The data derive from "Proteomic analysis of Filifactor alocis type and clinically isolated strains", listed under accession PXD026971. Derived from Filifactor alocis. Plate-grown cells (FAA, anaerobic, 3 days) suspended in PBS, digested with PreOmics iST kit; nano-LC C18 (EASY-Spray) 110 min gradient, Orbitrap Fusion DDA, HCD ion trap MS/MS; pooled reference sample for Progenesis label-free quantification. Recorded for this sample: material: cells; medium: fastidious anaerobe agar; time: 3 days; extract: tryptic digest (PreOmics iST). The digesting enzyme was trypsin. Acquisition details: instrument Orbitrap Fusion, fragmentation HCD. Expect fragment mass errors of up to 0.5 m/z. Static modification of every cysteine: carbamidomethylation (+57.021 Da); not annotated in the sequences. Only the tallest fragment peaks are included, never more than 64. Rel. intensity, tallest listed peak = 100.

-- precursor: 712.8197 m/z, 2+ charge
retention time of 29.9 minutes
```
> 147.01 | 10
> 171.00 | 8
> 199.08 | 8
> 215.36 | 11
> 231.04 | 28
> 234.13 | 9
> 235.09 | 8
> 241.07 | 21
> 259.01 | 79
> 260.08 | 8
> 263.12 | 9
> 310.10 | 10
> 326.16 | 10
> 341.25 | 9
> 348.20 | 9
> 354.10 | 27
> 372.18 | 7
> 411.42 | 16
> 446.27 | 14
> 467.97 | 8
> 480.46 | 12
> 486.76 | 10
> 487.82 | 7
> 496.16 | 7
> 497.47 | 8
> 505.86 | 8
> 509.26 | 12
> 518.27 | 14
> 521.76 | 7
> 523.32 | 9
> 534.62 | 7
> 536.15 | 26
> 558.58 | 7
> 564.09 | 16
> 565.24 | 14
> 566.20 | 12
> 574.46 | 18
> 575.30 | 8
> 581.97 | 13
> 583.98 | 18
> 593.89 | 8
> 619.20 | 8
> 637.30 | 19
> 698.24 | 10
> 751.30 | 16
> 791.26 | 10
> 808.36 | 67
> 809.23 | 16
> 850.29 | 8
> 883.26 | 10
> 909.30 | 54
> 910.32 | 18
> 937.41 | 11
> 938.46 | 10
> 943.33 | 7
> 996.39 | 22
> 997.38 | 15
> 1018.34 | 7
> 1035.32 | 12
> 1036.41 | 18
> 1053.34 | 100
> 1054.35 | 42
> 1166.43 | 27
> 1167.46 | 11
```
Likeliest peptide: EEIGSTGNTGMNSK
Confidence in the match: very strong
PTMs: none; Error: -0.1 ppm; Explained intensity: 65%; Cleavages seen: 11 of 13; Protein match: M18 family aminopeptidase (HMPREF0389_00449, D6GS92); Observed mass: 1423.625 Da; Order not fixed by the main ion series: G10-M11
Annotated peaks: y1 (147.01), a2 (231.04), y2 (234.13), b2-H2O (241.07), b2 (259.01), y3 (348.20), b3-H2O (354.10), b3 (372.18), y5-H2O or y11-H2O 2+ (518.27), y5 (536.15), y12 2+ (583.98), y6-H2O (619.20), y6 (637.30), y7 (751.30), y8-NH3 (791.26), y8 (808.36), y8 isotope (809.23), y9 (909.30), y9 isotope (910.32), y10 (996.39), y10 isotope (997.38), y11-NH3 (1036.41), y11 (1053.34), y11 isotope (1054.35), y12 (1166.43), y12 isotope (1167.46)